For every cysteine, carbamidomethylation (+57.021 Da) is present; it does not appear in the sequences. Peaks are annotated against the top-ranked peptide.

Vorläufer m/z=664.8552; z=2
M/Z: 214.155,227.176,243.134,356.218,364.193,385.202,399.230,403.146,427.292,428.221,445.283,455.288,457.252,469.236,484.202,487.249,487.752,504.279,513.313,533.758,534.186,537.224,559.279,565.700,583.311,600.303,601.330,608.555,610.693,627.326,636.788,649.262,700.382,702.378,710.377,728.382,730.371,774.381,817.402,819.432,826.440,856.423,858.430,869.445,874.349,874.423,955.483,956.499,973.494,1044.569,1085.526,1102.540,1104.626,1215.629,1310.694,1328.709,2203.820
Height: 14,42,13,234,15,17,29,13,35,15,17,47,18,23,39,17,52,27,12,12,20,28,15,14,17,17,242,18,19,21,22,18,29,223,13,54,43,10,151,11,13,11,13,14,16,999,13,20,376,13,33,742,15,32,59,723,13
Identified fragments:
m/z 227.176: b2
m/z 243.134: internal-IE
m/z 356.218: b3
m/z 427.292: a4
m/z 455.288: b4
m/z 487.249: y8²⁺
m/z 504.279: y3
m/z 583.311: y4-H2O
m/z 601.330: y4
m/z 627.326: b6
m/z 700.382: a7
m/z 702.378: y5
m/z 710.377: b7-H2O
m/z 728.382: b7
m/z 817.402: y6
m/z 856.423: y7-H2O
m/z 874.423: y7
m/z 955.483: y8-H2O
m/z 973.494: y8
m/z 1085.526: y9-NH3
m/z 1102.540: y9
m/z 1215.629: y10
m/z 1328.709: p
Top hit: IIEVGDTPK(hib)DR (90%)
Error: -1.9 ppm; Intensity explained: 86%; Backbone bonds with an ion: 8 of 10; Stretches of unproven order: K9-R11

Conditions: Organism of origin: Mus musculus. Sample conditions: material: kidney. The enzyme used for digestion was trypsin. Mass spectrometer used: timsTOF Pro. Multiply charged fragments may be listed at their singly charged m/z, since the data were charge-deconvoluted.